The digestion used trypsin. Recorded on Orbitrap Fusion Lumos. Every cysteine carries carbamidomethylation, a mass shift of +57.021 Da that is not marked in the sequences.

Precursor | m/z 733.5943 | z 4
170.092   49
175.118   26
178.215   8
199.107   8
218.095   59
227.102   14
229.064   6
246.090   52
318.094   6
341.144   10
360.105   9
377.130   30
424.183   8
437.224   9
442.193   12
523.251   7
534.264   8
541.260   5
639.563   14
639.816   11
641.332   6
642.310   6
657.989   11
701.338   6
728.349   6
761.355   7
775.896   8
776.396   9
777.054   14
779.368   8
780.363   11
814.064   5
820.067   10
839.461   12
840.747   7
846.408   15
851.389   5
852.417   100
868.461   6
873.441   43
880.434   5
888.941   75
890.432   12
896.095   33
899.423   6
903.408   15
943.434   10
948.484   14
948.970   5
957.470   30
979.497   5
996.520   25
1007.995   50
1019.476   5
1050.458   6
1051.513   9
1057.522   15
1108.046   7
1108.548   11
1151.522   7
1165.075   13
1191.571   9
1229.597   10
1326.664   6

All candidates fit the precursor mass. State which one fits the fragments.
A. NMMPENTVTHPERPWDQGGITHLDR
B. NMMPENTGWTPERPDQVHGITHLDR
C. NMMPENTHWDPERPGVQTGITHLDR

Answer: A

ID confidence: secure
Fragment ions: y22 3+ 852.417 | y15 2+ 888.941 | a2 218.095 | b2 246.090 | y17 2+ 1007.995 | y23 3+ 896.095 | y16 2+ 957.470 | b3 377.130 | y1 175.118 | y9 996.520 | y18 2+ 1057.522 | y22 4+ 639.563 | int PE 227.102 | y20 3+ 777.054 | y20 2+ 1165.075 | int PENT 442.193 | y22 4+ 13C 639.816 | y19 2+ 13C 1108.548 | y21 2+ 1229.597 | int PEN 341.144 | y21 3+ 820.067 | b3-NH3 360.105 | y13 2+ 13C 776.396 | int PE-CO 199.107 | y13 2+ 775.896 | y19 2+ 1108.046 | b2-NH3 229.064 | y5 641.332 | y8 868.461 | int PENTVT 642.310 | int PENTV 541.260 | y9-NH3 979.497 | y15-NH3 2+ 880.434